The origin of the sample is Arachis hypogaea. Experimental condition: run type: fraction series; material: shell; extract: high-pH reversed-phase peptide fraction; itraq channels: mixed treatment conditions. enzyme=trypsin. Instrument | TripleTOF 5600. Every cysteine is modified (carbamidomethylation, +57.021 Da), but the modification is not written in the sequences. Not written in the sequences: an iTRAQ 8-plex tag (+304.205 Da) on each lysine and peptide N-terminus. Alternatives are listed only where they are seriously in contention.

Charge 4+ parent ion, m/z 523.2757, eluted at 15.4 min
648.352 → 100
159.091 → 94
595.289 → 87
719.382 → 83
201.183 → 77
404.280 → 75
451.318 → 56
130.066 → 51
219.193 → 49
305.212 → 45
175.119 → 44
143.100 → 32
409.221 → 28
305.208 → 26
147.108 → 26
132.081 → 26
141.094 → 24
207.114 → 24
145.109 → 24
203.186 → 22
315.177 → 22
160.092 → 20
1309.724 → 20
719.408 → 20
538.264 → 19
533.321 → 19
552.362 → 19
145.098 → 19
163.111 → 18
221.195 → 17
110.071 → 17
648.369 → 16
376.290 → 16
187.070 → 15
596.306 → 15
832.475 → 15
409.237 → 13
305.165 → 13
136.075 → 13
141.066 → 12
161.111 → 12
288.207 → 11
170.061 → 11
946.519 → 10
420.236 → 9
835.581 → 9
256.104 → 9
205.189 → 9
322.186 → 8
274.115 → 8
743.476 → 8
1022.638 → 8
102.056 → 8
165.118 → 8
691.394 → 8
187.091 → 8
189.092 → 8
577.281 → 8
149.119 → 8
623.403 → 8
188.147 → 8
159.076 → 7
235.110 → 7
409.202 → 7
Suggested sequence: VKGEGDDWGESFR, 99%
Elemental formula: C78[13C]14H140N24[15N]2O29; Theoretical neutral mass: 2089.0690 Da; Bond coverage: 8 of 12; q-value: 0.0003; Taxon: Arachis hypogaea; Neutral mass: 2089.074 Da; Residues whose order the peaks leave open: K2-E4, G5-D7
Assignments:
- immonium W, 159.091
- y5, 595.289
- b1, 404.280
- intact tag, 305.212
- y1, 175.119
- y3, 409.221
- immonium W isotope, 160.092
- b7, 1309.724
- y4, 538.264
- a1, 376.290
- y2-NH3, 305.165
- y2, 322.186
- b4, 1022.638
- immonium E, 102.056
- y5-H2O, 577.281
Probably co-isolated: VEDALNATK, charge 3, m/z 523.64; its peaks: y1 451.318, b2 533.321, y3 623.403, b3 648.352, b5 832.475, b6 946.519